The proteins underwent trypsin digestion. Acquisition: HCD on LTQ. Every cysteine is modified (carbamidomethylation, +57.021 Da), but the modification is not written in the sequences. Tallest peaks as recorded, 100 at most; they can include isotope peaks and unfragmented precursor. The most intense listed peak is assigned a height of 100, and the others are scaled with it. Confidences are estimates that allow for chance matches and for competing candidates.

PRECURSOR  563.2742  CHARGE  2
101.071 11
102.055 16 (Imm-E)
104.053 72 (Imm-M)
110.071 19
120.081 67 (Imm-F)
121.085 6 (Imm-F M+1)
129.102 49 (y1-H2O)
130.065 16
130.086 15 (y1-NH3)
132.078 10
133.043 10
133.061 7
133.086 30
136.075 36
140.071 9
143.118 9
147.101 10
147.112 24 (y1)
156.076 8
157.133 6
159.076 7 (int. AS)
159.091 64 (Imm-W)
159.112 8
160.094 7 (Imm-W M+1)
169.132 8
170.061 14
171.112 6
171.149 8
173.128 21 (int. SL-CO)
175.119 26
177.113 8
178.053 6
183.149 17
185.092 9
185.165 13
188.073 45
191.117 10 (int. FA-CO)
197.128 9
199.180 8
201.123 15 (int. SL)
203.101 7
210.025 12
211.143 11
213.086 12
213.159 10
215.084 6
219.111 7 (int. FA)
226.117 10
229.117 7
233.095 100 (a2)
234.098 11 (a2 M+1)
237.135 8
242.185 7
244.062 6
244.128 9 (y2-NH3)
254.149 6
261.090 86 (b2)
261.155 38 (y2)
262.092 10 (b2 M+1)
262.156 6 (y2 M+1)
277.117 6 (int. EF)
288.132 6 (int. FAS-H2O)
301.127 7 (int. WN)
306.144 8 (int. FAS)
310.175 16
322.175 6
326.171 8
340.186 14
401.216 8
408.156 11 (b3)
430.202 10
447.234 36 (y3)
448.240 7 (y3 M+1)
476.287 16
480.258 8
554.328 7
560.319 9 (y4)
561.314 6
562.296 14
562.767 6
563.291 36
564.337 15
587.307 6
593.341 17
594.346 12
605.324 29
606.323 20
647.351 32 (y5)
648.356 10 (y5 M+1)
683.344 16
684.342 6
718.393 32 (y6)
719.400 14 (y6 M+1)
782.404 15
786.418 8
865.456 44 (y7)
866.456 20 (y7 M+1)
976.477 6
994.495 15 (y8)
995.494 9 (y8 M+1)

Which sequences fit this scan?
MEFASLWNK [very high, 99%]

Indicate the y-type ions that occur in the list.
y1, y2, y3, y4, y5, y6, y7 and y8.

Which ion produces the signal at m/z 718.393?
mz=718.393; ion=y6; description=the last 6 residues (ASLWNK), charge 1+

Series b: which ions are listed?
b2 and b3.